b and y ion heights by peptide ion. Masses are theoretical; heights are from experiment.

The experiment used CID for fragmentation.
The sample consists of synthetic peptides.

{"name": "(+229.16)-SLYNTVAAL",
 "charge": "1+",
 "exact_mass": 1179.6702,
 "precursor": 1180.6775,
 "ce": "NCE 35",
 "ions": [[430.29, 5, "b2"], [593.35, 10, "b3"], [707.39, 15, "b4"], [808.44, 35, "b5"], [907.51, 72, "b6"], [978.55, 88, "b7"], [1049.58, 100, "b8"]]}

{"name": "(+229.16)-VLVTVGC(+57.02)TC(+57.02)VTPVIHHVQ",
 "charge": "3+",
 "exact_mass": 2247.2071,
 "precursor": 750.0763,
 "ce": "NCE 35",
 "ions": [[246.14, 1, "y2"], [329.24, 4, "b1"], [383.20, 8, "y3"], [415.24, 14, "y7^2+"], [442.32, 6, "b2"], [465.76, 13, "y8^2+"], [515.30, 3, "y9^2+"], [520.26, 15, "y4"], [541.39, 24, "b3"], [595.31, 10, "y10^2+"], [633.35, 14, "y5"], [642.44, 29, "b4"], [645.83, 10, "y11^2+"], [725.85, 15, "y12^2+"], [732.42, 10, "y6"], [741.51, 26, "b5"], [798.53, 38, "b6"], [803.90, 3, "y14^2+"], [829.47, 100, "y7"], [854.42, 2, "y15^2+"], [930.52, 73, "y8"], [933.51, 10, "b15^2+"], [958.56, 19, "b7"], [960.50, 4, "y17^2+"], [1002.04, 21, "b16^2+"], [1029.58, 21, "y9"], [1051.58, 6, "b17^2+"], [1059.61, 16, "b8"], [1189.61, 12, "y10"], [1219.64, 8, "b9"], [1290.66, 4, "y11"], [1318.71, 7, "b10"], [1419.75, 7, "b11"], [1507.71, 1, "y13"]]}

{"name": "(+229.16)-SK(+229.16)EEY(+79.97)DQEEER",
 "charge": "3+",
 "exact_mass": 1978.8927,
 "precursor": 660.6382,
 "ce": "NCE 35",
 "ions": [[304.16, 28, "y2"], [317.20, 1, "b1"], [337.73, 7, "b2^2+"], [402.26, 17, "b3^2+"], [403.17, 1, "y6^2+"], [433.20, 11, "y3"], [466.78, 8, "b4^2+"], [524.68, 1, "y7^2+"], [562.25, 5, "y4"], [588.29, 10, "b5^2+"], [589.21, 5, "y8^2+"], [645.80, 100, "b6^2+"], [674.46, 4, "b2"], [690.31, 32, "y5"], [709.83, 13, "b7^2+"], [774.36, 32, "b8^2+"], [803.50, 2, "b3"], [805.33, 3, "y6"], [832.36, 6, "y10^2+"], [838.88, 71, "b9^2+"], [903.40, 34, "b10^2+"], [1048.36, 4, "y7"], [1177.40, 2, "y8"], [1290.60, 2, "b6"]]}

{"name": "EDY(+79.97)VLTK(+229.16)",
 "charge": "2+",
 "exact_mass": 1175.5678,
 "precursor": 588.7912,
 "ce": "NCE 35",
 "ions": [[345.24, 3, "y4^2+"], [376.28, 66, "y1"], [466.76, 1, "y5^2+"], [477.32, 100, "y2"], [488.11, 8, "b3"], [524.27, 2, "y6^2+"], [689.48, 11, "y4"], [700.26, 20, "b5"], [801.31, 12, "b6"], [932.51, 2, "y5"]]}

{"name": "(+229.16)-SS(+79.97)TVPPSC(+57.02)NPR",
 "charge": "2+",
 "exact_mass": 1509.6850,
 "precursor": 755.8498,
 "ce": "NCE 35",
 "ions": [[272.17, 2, "y2"], [317.20, 3, "b1"], [386.21, 10, "y3"], [484.20, 4, "b2"], [546.25, 3, "y4"], [585.25, 2, "b3"], [633.28, 2, "y5"], [684.32, 36, "b4"], [730.33, 4, "y6"], [827.38, 100, "y7"], [926.45, 6, "y8"], [1027.50, 16, "y9"], [1239.53, 3, "b9"], [1336.58, 1, "b10"]]}

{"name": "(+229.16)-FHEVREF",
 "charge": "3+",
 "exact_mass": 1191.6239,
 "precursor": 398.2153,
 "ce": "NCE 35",
 "ions": [[166.09, 11, "y1"], [257.65, 100, "b2^2+"], [322.17, 89, "b3^2+"], [371.71, 11, "b4^2+"], [377.24, 73, "b1"], [408.70, 8, "y6^2+"], [449.76, 8, "b5^2+"], [451.23, 30, "y3"], [514.30, 100, "b2"], [550.30, 89, "y4"], [643.34, 5, "b3"], [679.34, 76, "y5"]]}

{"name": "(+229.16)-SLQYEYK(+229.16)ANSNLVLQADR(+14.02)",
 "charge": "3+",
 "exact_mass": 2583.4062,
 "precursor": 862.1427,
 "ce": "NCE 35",
 "ions": [[317.20, 6, "b1"], [375.20, 2, "y3"], [430.29, 10, "b2"], [503.26, 4, "y4"], [558.34, 17, "b3"], [616.34, 13, "y5"], [685.89, 52, "b7^2+"], [715.41, 11, "y6"], [721.41, 28, "b4"], [778.43, 60, "b9^2+"], [786.46, 10, "y12^2+"], [821.95, 6, "b10^2+"], [828.49, 12, "y7"], [850.45, 23, "b5"], [867.99, 13, "y13^2+"], [878.97, 45, "b11^2+"], [932.51, 12, "y14^2+"], [935.51, 51, "b12^2+"], [942.54, 8, "y8"], [985.04, 64, "b13^2+"], [1013.51, 18, "b6"], [1029.57, 35, "y9"], [1041.59, 28, "b14^2+"], [1078.07, 12, "y16^2+"], [1105.61, 17, "b15^2+"], [1134.61, 18, "y17^2+"], [1141.13, 9, "b16^2+"], [1143.61, 14, "y10"], [1198.65, 89, "b17^2+"], [1214.65, 100, "y11"], [1370.77, 2, "b7"], [1441.81, 3, "b8"], [1571.91, 1, "y12"], [1969.08, 1, "b13"]]}